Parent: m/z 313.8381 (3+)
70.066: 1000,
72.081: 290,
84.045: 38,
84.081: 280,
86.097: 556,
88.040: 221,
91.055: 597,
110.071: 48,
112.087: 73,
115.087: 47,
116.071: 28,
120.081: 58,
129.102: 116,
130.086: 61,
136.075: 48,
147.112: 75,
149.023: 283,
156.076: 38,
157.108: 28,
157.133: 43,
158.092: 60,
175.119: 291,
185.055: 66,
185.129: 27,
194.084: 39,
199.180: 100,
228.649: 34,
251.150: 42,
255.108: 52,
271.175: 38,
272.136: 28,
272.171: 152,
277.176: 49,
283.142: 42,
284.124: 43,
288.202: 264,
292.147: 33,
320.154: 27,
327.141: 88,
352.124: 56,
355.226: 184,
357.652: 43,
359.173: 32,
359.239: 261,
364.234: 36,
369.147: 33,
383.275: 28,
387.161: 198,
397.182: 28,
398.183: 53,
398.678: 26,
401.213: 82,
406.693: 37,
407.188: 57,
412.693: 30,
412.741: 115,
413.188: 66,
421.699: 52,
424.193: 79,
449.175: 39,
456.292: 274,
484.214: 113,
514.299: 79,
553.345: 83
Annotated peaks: 70.066: immonium P, 86.097: immonium L/I, 175.119: y1, 456.292: y4, 288.202: y2, 359.239: y3, 88.040: a1, 387.161: b3, 355.226: y6++, 412.741: y7++, 484.214: b4, 553.345: y5, 112.087: immonium R-NH3, 158.092: y1-NH3, 277.176: y5++, 157.133: int(AL-CO), 194.084: b3++, 271.175: y2-NH3, 228.649: y4++, 369.147: b3-H2O, 157.108: y1-H2O, 272.136: int(DR), 185.129: int(AL)
Peptide candidates:
* DDRPPALR	confident, 99%
Modifications: none | Precursor mass error: -1.0 ppm | Protein match: Dihydropyrimidinase-related protein 1 (Crmp1, Q6P1J1) | Residues: 103-110 | Protein's organism: Mus musculus | Measured neutral mass: 938.492 Da | Order not fixed by the main ion series: none

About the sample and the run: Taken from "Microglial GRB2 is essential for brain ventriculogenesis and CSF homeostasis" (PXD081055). The specimen is from Mus musculus. Digestion was done with trypsin. The mass spectrometer used was Q Exactive Plus, with HCD as the fragmentation method.